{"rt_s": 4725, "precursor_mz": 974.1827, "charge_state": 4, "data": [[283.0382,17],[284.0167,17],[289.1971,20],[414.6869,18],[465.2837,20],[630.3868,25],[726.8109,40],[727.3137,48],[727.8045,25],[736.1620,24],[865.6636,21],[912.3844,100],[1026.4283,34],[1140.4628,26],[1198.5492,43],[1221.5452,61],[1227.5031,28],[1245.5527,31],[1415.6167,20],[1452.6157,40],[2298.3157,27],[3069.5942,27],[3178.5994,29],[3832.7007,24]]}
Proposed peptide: KPNPGSSC[Carbamidomethyl]VGVDPNRNWDAGFGEPGASNNPC[Carbamidomethyl]SETYR
Est. probability: 60%
Precursor neutral mass: 3892.702 Da
Peak labels:
414.6869,b8++
726.8109,y13++
727.3137,y13++ isotope
912.3844,y7
1026.4283,y8
1140.4628,y9
1198.5492,b12
1221.5452,b23++
1227.5031,y10
1452.6157,y13

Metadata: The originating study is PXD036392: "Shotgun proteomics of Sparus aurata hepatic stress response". The sample originates from Sparus aurata. Sample details: material: liver; trial: net handling; time: 45 days. Protease used: trypsin. The instrument in this experiment was Q Exactive.